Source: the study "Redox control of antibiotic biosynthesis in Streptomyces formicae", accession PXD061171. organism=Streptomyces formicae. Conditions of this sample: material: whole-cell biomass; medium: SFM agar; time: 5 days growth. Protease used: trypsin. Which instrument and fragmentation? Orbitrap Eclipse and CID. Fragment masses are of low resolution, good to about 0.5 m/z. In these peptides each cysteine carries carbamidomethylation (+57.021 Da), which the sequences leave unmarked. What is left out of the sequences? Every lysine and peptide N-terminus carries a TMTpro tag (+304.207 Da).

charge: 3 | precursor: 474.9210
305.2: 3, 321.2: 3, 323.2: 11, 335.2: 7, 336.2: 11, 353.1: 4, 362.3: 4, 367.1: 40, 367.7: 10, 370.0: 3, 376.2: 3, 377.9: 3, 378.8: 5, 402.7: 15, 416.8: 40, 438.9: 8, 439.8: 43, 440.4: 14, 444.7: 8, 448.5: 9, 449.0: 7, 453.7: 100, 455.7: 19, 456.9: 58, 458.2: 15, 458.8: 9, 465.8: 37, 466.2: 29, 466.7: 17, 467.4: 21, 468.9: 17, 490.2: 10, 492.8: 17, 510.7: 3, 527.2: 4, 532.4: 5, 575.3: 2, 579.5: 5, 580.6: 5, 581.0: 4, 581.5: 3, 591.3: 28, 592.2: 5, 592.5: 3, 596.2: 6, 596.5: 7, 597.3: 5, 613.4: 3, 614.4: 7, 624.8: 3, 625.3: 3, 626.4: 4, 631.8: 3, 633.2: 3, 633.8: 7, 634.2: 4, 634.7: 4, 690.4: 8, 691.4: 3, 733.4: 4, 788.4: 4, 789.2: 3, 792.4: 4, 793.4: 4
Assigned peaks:
490.2  y4
591.3  y5 +T
690.4  y6 +V
733.4  b3 +YQH
367.1  b3(2+)
416.8  b4(2+) +V
458.2  b5-18(2+)
440.4  a1
592.2  y5+i
691.4  y6+i
What it could be:
1) YQHVTPAM[+15.9949]R (confidence 98%)
PTMs: oxidation on M8
Chemical formula: C56[13C]7H100N16[15N]2O17S
Calculated mass: 1421.7410 Da
Explained intensity: 22%
Cleavages seen: 3 of 8
Protein match: Transcriptional regulator (KY5_7373c, A0A291QL18)
Protein positions: 26-34